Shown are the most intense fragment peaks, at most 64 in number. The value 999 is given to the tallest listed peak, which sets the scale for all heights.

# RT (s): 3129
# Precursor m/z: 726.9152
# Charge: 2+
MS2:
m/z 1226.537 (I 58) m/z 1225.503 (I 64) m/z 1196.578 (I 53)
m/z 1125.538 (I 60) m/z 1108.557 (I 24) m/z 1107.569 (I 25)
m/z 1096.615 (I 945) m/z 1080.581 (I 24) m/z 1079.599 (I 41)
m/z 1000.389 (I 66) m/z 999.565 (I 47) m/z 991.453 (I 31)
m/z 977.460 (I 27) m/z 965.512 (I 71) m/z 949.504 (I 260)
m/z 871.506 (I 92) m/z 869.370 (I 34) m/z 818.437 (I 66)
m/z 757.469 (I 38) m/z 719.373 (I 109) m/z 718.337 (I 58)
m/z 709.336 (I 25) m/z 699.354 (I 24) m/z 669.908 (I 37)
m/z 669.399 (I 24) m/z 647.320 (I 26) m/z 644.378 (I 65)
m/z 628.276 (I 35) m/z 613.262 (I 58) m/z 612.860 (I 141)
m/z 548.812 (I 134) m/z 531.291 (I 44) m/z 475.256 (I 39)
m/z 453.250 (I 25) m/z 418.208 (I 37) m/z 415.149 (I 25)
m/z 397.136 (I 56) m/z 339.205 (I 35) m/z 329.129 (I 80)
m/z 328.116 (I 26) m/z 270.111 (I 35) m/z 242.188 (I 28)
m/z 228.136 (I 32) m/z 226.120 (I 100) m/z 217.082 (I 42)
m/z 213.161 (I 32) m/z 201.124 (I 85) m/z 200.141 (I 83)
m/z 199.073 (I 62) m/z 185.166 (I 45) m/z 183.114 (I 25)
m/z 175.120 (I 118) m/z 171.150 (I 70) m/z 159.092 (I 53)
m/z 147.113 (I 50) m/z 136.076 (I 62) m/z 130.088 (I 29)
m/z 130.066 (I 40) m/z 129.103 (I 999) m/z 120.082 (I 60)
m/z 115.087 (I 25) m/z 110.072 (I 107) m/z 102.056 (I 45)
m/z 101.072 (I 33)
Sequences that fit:
1) DLKPQNLLINER	confident, 99%
Monoisotopic mass: 1451.8096 Da; Mass error: +4.3 ppm; Explained intensity: 36%; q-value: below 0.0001; Residues the ladder does not order: N10-E11
Annotated peaks: 1096.615 is y9, 612.860 is y10++, 548.812 is y9++, 175.120 is y1, 871.506 is y7, 201.124 is a2, 644.378 is y5, 999.565 is y8, 102.056 is imm. E, 531.291 is y4, 1079.599 is y9-NH3, 757.469 is y6, 418.208 is y3, 339.205 is b3-H2O, 101.072 is imm. Q, 453.250 is int(PQNL), 669.399 is y11++

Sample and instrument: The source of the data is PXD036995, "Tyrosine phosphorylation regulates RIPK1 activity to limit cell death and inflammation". Sample origin: Homo sapiens. The study asks how tyrosine phosphorylation of RIPK1 regulates TNF-induced cell death and inflammation. For the proteomics part, Flag-tagged human RIPK1 was overexpressed in HEK293T cells and immunoprecipitated to identify associated proteins, including candidate kinases, by LC-MS/MS of excised gel bands. Recorded for this sample: strain: HEK293T; material: cells; genotype: overexpression of Flag-tagged human RIPK1; treatment: anti-Flag pull-down of Flag-RIPK1; extract: anti-Flag immunoprecipitate, in-gel tryptic digest. Proteins were subjected to digestion with trypsin. Spectra were acquired by HCD fragmentation; the instrument was Orbitrap Fusion.